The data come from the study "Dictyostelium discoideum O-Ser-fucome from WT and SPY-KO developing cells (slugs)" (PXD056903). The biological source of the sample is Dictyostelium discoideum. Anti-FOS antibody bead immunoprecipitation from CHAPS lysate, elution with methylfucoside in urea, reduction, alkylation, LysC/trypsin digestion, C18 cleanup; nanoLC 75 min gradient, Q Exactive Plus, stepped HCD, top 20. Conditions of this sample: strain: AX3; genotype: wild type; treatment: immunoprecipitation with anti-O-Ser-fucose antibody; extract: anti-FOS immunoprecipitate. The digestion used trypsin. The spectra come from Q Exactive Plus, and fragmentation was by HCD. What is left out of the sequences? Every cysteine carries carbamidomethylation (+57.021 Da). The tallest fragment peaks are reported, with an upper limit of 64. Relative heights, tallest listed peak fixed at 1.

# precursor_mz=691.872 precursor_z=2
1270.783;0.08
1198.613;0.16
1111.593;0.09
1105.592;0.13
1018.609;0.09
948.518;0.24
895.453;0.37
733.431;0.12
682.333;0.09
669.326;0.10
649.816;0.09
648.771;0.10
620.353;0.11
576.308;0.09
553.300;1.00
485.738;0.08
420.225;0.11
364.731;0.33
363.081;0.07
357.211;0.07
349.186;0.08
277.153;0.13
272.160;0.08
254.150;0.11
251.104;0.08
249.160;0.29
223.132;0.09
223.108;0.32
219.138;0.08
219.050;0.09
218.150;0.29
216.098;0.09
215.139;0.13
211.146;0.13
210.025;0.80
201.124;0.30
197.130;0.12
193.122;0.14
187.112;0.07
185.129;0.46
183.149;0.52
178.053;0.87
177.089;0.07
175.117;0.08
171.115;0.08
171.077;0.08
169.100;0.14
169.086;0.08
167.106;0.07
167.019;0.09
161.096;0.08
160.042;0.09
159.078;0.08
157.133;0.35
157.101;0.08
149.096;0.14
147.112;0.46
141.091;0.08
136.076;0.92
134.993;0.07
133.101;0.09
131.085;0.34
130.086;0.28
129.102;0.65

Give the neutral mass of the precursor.
It comes to 1381.729 Da, via (m/z − 1.00728) × 2.

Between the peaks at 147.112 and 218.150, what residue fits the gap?
The step is 71.038; alanine (A) has residue mass 71.037 and matches it.

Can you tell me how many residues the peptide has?
13 residues in total.

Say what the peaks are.
147.112: y1 +K, 218.150: y2 +A, 349.186: y3 +M, 420.225: y4 +A, 620.353: y6 +TV, 733.431: y7 +L, 948.518: y9 +SQ, 1111.593: y10 +Y, 1198.613: y11 +S, 185.129: b2 +IA, 272.160: b3 +S, 129.102: y1-H2O, 130.086: y1-NH3, 201.124: y2-NH3, 254.150: b3-H2O, 157.133: a2, 136.076: Imm-Y

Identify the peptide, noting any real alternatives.
IASYSQLTVAMAK, 99%

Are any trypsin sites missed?
None.

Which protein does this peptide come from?
Probable enoyl-CoA hydratase, mitochondrial (echs1, Q1ZXF1), residues 216 to 228.

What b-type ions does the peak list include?
b2 and b3.